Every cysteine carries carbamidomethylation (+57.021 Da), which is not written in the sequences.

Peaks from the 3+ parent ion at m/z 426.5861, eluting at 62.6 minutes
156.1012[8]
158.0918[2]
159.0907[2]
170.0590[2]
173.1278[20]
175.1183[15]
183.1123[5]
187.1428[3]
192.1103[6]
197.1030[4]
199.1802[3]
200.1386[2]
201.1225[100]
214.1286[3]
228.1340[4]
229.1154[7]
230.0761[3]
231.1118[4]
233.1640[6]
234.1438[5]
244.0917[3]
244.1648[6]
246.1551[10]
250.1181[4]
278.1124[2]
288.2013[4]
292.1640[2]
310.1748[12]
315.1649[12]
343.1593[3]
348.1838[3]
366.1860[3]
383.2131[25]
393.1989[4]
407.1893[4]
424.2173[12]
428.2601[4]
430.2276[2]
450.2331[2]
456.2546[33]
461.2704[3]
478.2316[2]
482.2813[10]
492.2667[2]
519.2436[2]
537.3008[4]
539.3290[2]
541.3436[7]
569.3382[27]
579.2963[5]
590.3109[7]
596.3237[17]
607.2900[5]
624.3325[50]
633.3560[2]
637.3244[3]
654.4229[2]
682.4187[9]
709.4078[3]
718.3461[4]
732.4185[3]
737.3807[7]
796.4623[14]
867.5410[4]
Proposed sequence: GRLEILNVHAR (99%)
Modifications: none; Molecular formula: C55H96N20O15; Theoretical neutral mass: 1276.7364 Da; Precursor error: +0.1 ppm; Intensity explained: 36%; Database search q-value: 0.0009; Neutral mass: 1276.736 Da; Order taken from the database: G1-R2, L3-E4
Peak identities: {"y1 +R": 175.1183, "y2 +A": 246.1551, "y3 +H": 383.2131, "y3++": 192.1103, "y4 +V": 482.2813, "y5 +N": 596.3237, "y6 +L": 709.4078, "b2 +GR": 214.1286, "b4 +LE": 456.2546, "b5 +I": 569.3382, "b6 +L": 682.4187, "b7 +N": 796.4623, "y1-NH3": 158.0918, "y3-NH3": 366.1860, "y5-NH3": 579.2963, "b2-NH3": 197.1030, "a4": 428.2601, "a5": 541.3436, "a6": 654.4229}

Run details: The digesting enzyme was trypsin. The mass spectrometer used for acquisition was Q Exactive.